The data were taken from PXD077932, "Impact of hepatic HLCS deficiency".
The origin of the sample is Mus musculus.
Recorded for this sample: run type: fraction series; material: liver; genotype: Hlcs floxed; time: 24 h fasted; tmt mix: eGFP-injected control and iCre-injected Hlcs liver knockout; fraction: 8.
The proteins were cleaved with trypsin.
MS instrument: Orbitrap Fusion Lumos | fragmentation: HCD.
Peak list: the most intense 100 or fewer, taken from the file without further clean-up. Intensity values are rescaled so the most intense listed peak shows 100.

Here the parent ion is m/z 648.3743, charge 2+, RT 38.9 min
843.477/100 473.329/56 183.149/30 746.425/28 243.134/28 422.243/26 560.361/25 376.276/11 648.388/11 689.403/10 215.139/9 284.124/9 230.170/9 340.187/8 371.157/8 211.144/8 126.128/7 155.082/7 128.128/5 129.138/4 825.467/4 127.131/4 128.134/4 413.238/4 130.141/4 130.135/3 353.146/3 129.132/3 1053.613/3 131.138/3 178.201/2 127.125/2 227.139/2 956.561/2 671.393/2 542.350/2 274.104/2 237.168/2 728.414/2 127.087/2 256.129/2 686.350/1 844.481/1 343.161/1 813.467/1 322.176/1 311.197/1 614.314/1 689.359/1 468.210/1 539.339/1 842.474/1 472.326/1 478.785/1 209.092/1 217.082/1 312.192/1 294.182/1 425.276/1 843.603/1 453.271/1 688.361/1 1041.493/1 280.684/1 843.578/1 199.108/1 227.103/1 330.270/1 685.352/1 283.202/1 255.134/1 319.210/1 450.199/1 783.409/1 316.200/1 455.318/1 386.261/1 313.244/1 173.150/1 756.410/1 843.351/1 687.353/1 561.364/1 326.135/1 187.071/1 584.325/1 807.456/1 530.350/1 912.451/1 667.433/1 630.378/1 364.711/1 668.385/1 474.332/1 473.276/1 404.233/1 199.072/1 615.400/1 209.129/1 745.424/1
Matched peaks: 376.276 y1; 473.329 y2; 560.361 y3; 689.403 y4; 746.425 y5; 843.477 y6; 422.243 y6 2+; 956.561 y7; 478.785 y7 2+; 1053.613 y8; 243.134 b2; 340.187 b3; 453.271 b4; 455.318 y2-H2O; 542.350 y3-H2O; 671.393 y4-H2O; 728.414 y5-H2O; 364.711 y5-H2O 2+; 825.467 y6-H2O; 413.238 y6-H2O 2+; 322.176 b3-H2O; 215.139 a2; 312.192 a3; 425.276 a4; 127.087 int PG-CO; 155.082 int PG; 183.149 int PI-CO; 187.071 int GE; 199.072 int ES-H2O; 199.108 int EP-CO; 209.092 int EP-H2O; 211.144 int PI; 217.082 int ES; 227.103 int EP; 274.104 int GES; 284.124 int PGE; 371.157 int PGES; 468.210 int PGESP; 230.170 tag ion; 126.128 reporter ion; 127.125 reporter ion; 127.131 reporter ion; 128.128 reporter ion; 128.134 reporter ion; 129.132 reporter ion; 129.138 reporter ion; 130.135 reporter ion; 130.141 reporter ion; 131.138 reporter ion; 474.332 y2 isotope; 561.364 y3 isotope; 844.481 y6 isotope
Interpretation: IEPIPGESPK(+229.16) 99%
Modifications: a TMT 6/10/11-plex tag on K10; Monoisotopic mass: 1294.7336 Da; Precursor mass error: +0.4 ppm; Cleavages seen: 8 of 9; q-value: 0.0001; Species: Mus musculus; Observed mass: 1294.734 Da